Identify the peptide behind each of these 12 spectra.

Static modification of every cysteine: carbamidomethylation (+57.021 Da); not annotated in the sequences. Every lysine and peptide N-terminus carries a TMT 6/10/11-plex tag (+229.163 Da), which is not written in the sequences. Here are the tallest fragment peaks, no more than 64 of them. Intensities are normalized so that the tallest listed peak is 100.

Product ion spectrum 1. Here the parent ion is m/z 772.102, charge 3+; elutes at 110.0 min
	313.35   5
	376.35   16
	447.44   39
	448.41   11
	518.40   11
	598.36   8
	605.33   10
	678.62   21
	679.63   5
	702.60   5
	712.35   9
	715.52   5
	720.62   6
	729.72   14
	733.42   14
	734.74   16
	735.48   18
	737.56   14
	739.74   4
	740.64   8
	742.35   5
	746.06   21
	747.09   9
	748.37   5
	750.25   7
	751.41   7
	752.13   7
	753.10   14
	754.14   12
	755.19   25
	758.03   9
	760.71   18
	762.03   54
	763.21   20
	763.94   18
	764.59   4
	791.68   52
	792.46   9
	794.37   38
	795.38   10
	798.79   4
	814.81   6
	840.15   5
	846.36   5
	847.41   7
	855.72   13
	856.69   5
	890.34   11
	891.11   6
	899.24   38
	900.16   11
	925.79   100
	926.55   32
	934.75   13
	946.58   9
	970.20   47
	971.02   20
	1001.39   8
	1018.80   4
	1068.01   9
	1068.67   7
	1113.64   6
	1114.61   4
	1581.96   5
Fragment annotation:
376.35,y1
447.44,y2
448.41,y2 13C
518.40,y3
605.33,y4
678.62,b10^2+
715.52,y5-H2O
733.42,y5
751.41,y12^2+
791.68,b12^2+
855.72,b13^2+
899.24,b14^2+
925.79,b15-H2O^2+
934.75,b15^2+
970.20,b16^2+
1113.64,b7
1114.61,b7 13C
1581.96,b12
Leading candidate: QQDVNWLGQGLIQSAAK
Estimated probability: 90%

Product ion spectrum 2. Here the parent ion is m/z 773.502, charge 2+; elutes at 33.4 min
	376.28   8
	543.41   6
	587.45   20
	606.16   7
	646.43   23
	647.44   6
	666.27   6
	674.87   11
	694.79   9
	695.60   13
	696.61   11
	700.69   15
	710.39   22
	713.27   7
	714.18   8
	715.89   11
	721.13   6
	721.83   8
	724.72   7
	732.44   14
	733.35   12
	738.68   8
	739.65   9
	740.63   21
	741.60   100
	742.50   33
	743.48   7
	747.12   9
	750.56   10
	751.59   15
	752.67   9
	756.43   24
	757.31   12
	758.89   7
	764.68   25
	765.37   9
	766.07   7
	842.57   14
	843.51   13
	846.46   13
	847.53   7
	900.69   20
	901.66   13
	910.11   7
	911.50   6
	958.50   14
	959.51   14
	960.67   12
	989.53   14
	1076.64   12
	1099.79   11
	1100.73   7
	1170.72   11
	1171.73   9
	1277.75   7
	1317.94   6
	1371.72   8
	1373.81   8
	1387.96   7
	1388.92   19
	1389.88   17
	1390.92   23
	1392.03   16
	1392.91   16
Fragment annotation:
376.28,y1
587.45,b1
646.43,y4
647.44,y4 13C
700.69,b2
764.68,prec-H2O^2+
846.46,y6
847.53,y6 13C
900.69,b4
901.66,b4 13C
1099.79,b6
1100.73,b6 13C
1170.72,b7
1171.73,b7 13C
Leading candidate: KIAEAQAK
Estimated probability: 95%

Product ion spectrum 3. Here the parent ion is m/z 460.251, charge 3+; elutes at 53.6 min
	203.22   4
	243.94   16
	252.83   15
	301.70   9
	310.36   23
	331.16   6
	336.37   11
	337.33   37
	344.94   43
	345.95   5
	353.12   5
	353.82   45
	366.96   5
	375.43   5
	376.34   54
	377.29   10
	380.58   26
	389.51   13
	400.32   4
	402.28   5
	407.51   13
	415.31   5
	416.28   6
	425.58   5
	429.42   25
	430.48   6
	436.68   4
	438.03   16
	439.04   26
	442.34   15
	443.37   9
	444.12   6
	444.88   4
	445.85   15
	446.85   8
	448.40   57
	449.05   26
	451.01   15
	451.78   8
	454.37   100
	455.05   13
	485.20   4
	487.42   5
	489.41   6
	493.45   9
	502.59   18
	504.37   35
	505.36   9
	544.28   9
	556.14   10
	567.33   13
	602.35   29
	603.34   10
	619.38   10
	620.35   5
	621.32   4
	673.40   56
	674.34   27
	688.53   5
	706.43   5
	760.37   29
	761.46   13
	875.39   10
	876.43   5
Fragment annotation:
252.83,y2^2+
310.36,y3^2+
337.33,b4^2+
353.82,y4^2+
376.34,y1
377.29,y1 13C
389.51,y5^2+
416.28,b2
429.42,b6-H2O^2+
454.37,prec-H2O^3+
487.42,y2-NH3
493.45,b7-H2O^2+
502.59,b7^2+
504.37,y2
505.36,y2 13C
602.35,b3
603.34,b3 13C
619.38,y3
620.35,y3 13C
673.40,b4
674.34,b4 13C
706.43,y4
760.37,b5
761.46,b5 13C
875.39,b6
876.43,b6 13C
Leading candidate: DAWASDQK
Estimated probability: 99%

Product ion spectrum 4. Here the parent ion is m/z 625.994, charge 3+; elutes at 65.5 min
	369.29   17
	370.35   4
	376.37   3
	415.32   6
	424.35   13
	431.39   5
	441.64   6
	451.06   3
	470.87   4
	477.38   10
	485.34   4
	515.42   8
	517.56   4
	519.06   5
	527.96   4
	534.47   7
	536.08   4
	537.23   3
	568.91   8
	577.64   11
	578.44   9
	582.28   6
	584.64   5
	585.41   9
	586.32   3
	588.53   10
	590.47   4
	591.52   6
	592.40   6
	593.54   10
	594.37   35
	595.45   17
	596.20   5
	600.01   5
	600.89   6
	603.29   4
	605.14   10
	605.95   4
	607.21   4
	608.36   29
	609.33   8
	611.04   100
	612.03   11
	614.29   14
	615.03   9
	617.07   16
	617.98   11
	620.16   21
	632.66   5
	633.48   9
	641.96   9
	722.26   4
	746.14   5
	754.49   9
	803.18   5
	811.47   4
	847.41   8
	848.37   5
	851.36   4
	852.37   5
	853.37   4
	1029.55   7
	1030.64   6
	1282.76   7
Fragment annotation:
369.29,y3
370.35,y3 13C
431.39,b3
477.38,b8^2+
534.47,b9^2+
568.91,b10-H2O^2+
577.64,b10^2+
594.37,y5
595.45,y5 13C
620.16,prec-H2O^3+
641.96,b11^2+
722.26,y6
754.49,b13^2+
811.47,b6
1282.76,b11
Leading candidate: GGSPPWAANSQPQPPR
Estimated probability: 90%

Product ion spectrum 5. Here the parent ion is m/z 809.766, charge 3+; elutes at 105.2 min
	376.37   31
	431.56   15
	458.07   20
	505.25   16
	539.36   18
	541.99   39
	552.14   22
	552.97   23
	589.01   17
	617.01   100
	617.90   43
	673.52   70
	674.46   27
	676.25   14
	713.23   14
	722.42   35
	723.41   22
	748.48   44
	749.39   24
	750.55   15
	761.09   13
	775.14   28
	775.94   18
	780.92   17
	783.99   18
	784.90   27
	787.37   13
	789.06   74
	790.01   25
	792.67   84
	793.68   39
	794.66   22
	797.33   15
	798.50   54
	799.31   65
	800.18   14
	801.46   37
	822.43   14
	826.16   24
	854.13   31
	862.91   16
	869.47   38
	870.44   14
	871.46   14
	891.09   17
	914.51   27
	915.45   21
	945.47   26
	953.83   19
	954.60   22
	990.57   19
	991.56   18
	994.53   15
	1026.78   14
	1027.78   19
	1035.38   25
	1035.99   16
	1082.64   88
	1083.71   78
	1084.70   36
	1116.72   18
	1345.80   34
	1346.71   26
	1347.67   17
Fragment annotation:
376.37,y1
541.99,y9^2+
673.52,b9^2+
748.48,b11-H2O^2+
784.90,y13^2+
914.51,y7
990.57,b6
1026.78,b17^2+ or y17-H2O^2+
1035.99,y17^2+
1082.64,y9
1345.80,b9
1346.71,b9 13C
Leading candidate: QQDEEMLELPAPAEVAAK
Estimated probability: 90%

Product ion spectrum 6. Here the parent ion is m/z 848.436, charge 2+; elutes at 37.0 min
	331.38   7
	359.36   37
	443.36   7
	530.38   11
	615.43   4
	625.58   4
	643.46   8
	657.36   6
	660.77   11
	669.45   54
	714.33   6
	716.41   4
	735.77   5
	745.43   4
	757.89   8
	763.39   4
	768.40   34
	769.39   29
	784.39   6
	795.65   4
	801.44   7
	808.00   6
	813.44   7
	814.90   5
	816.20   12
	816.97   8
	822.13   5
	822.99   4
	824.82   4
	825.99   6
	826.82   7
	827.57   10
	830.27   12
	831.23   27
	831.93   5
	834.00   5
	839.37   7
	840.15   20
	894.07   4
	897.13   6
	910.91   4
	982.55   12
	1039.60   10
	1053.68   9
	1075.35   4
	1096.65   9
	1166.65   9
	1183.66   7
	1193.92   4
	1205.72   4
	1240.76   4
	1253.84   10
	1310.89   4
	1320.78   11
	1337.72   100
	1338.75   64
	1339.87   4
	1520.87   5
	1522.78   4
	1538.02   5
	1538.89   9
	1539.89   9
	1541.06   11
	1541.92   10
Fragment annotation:
331.38,a1
359.36,b1
443.36,y5
530.38,y6
643.46,y7
657.36,b5
669.45,y15^2+
714.33,b6
982.55,y10
1039.60,y11
1053.68,b9
1096.65,y12
1166.65,b10
1183.66,y13
1240.76,y14
1253.84,b11
1310.89,b12
1320.78,y15-NH3
1337.72,y15
1338.75,y15 13C
Leading candidate: EPGSGGPQNLSGPGGR
Estimated probability: 99%

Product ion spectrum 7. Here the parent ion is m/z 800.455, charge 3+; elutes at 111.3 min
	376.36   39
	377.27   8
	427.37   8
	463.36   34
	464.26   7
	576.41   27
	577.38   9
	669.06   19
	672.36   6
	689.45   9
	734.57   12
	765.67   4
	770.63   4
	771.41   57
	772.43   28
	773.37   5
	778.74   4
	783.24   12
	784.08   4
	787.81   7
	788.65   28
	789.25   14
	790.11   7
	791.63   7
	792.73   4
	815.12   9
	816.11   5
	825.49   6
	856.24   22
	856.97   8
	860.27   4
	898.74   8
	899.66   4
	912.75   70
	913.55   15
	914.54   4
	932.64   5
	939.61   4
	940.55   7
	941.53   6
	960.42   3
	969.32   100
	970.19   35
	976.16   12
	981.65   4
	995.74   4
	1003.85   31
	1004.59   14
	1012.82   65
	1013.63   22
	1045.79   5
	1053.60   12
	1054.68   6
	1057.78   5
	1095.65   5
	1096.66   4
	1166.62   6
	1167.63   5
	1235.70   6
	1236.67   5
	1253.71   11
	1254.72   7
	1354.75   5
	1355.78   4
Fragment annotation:
376.36,y1
377.27,y1 13C
463.36,y2
464.26,y2 13C
576.41,y3
577.38,y3 13C
669.06,b11-H2O^2+
672.36,b4
689.45,y4
734.57,b12^2+
771.41,b5
772.43,b5 13C
815.12,y13^2+
856.24,b14^2+ or y14-NH3^2+
912.75,b15^2+
932.64,y6
969.32,b16^2+
981.65,b7
1003.85,b17-H2O^2+
1012.82,b17^2+
1045.79,y7
1095.65,b8
1354.75,b11
1355.78,b11 13C
Leading candidate: EQGQVPLNSTALQDIISK
Estimated probability: 99%

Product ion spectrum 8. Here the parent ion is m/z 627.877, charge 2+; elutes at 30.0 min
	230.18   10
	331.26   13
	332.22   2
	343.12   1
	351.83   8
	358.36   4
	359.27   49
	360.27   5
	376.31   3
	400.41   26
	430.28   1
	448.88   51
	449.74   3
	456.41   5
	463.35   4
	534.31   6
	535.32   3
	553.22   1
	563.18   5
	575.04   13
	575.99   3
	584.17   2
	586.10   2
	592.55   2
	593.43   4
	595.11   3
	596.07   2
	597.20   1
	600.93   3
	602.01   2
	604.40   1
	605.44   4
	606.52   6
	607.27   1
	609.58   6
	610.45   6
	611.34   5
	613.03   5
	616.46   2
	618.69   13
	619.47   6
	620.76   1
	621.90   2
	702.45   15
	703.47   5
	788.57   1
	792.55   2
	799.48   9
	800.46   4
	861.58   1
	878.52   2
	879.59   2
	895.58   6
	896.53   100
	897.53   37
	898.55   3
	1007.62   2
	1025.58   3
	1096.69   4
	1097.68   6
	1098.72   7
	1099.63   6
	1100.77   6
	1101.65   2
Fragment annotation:
331.26,a1
351.83,y5^2+
358.36,y1-H2O
359.27,b1
360.27,b1 13C
376.31,y1
400.41,y6^2+
448.88,y7^2+
463.35,y2
534.31,y3
605.44,y4
618.69,prec-H2O^2+
702.45,y5
799.48,y6
800.46,y6 13C
878.52,y7-H2O
896.53,y7
897.53,y7 13C
Leading candidate: EPPPAASK
Estimated probability: 99%

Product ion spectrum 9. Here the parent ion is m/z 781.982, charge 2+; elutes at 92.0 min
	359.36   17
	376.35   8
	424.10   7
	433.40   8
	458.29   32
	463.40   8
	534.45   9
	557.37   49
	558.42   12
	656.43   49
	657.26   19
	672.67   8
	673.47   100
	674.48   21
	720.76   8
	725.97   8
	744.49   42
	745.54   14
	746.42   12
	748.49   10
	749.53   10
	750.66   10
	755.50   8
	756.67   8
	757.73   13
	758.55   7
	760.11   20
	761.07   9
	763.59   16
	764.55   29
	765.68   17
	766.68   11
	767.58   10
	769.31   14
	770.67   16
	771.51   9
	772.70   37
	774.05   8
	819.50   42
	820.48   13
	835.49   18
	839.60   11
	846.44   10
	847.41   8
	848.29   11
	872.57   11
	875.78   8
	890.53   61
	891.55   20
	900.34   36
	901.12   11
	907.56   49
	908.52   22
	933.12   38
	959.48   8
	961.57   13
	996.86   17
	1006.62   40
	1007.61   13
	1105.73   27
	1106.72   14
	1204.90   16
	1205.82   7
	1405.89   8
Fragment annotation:
359.36,b1 or y1-NH3
376.35,y1
458.29,b2
463.40,y2
557.37,b3
656.43,b4
657.26,b4 13C
673.47,y4
674.48,y4 13C
744.49,y5
745.54,y5 13C
772.70,prec-H2O^2+
819.50,b5
820.48,b5 13C
872.57,b6-H2O
890.53,b6
891.55,b6 13C
907.56,y6
908.52,y6 13C
1006.62,y7
1007.61,y7 13C
1105.73,y8
1106.72,y8 13C
1204.90,y9
1205.82,y9 13C
Leading candidate: EVVVYAPLSK
Estimated probability: 99%

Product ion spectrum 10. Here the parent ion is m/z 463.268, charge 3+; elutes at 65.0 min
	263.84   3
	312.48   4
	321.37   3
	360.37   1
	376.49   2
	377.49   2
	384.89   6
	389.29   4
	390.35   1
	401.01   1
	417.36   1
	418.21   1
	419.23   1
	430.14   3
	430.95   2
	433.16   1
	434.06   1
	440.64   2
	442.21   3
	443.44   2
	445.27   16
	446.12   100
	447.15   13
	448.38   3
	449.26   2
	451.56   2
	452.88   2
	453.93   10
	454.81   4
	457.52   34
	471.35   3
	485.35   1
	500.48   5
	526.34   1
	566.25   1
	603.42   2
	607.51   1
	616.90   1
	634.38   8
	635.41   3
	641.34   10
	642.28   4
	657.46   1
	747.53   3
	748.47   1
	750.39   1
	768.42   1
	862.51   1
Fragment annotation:
321.37,y6^2+
442.21,y8^2+
457.52,prec-H2O^3+
471.35,y4
634.38,b3
635.41,b3 13C
641.34,y6
642.28,y6 13C
747.53,b4
748.47,b4 13C
Leading candidate: FQELAVQAPR
Estimated probability: 85%
Runners-up: something else, probability 15%

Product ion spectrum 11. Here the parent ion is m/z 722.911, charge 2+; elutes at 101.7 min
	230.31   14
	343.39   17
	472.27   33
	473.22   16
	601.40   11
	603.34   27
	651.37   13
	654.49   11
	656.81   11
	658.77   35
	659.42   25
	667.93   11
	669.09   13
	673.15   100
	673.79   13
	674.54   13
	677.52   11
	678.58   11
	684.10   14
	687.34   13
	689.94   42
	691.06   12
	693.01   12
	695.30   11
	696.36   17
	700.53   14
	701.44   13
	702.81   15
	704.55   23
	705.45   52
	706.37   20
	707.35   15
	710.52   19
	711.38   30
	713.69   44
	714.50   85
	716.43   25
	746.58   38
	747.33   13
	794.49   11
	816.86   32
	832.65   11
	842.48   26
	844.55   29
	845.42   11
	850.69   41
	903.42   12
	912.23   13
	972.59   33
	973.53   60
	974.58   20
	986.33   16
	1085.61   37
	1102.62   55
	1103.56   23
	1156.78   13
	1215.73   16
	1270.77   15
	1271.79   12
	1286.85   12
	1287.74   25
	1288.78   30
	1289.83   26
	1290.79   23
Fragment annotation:
343.39,b1
472.27,b2
601.40,y5
603.34,b3
713.69,prec-H2O^2+
716.43,b4
842.48,y7
844.55,b5
845.42,b5 13C
972.59,b6
973.53,y8
974.58,y8 13C
1085.61,b7
1102.62,y9
1103.56,y9 13C
1156.78,b8
1270.77,b9
1271.79,b9 13C
Leading candidate: LEMLQQIANR
Estimated probability: 99%

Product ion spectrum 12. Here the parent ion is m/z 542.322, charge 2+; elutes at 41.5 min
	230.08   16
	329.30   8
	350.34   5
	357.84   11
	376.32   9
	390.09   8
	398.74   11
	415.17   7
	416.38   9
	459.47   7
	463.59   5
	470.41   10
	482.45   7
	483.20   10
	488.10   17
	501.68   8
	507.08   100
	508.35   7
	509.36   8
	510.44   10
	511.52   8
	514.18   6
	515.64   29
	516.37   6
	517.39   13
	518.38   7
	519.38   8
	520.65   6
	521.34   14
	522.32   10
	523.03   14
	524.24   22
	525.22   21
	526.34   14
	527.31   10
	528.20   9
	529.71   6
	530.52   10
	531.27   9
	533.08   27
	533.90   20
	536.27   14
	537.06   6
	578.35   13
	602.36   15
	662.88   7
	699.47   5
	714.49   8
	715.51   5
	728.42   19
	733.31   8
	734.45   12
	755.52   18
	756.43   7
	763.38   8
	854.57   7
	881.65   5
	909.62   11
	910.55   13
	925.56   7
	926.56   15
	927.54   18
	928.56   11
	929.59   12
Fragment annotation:
329.30,b1
416.38,b2
482.45,y4
517.39,a3
602.36,b4
699.47,b5
755.52,y7
756.43,y7 13C
881.65,a7
909.62,b7
Leading candidate: VSEGPPLR
Estimated probability: 95%

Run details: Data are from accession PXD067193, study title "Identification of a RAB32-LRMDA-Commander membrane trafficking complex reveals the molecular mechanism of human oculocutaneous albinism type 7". The sample comes from Homo sapiens. Sample details: material: GFP-trap pulldown from cultured cells; treatment: GFP-trap pull-down; method: TMT 10plex, high-pH fractionated, SPS-MS3, Proteome Discoverer result file. Proteins were subjected to digestion with trypsin. Fragmentation was carried out by CID. Low-resolution MS/MS; allow 0.5 m/z on fragment masses.